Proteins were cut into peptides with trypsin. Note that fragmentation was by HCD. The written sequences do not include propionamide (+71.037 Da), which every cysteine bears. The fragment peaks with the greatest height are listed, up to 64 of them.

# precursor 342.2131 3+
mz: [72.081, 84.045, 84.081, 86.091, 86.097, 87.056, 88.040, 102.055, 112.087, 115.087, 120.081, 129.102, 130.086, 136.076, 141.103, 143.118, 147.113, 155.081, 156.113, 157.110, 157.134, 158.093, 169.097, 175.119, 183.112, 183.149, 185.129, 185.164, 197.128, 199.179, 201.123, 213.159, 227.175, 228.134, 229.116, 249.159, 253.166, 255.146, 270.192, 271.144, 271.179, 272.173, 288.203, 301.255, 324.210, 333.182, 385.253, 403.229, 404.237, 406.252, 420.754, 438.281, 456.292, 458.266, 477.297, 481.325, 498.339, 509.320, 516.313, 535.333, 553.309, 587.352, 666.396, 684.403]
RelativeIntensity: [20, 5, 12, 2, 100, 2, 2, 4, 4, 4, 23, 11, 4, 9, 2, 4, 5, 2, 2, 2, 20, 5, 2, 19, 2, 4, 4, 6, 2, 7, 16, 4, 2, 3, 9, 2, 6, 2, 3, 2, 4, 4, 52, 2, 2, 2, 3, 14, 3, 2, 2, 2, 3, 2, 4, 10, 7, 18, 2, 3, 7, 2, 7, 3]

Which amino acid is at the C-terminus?
R (arginine).

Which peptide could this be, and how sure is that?
ALRPALDLR
Estimated confidence: very high, 99%

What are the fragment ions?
{"86.097": "L/I immonium", "288.203": "y2", "157.134": "a2", "175.119": "y1", "509.320": "b5", "201.123": "int(LD-CO)", "403.229": "y3", "481.325": "a5", "229.116": "int(LD)", "666.396": "y6-H2O", "158.093": "y1-NH3", "185.129": "b2", "271.179": "y2-NH3", "477.297": "y8++", "112.087": "R-NH3 immonium", "270.192": "y2-H2O", "684.403": "y6", "141.103": "int(PA-CO)", "157.110": "y1-H2O", "169.097": "int(PA)", "438.281": "b4", "516.313": "y4", "587.352": "y5", "88.040": "D immonium", "420.754": "y7++"}

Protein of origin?
NADH:ubiquinone oxidoreductase intermediate-associated protein 30 domain-containing protein (PANT1444_LOCUS11354, A0A7S0HQE0, Phaeocystis antarctica), residues 151 to 159.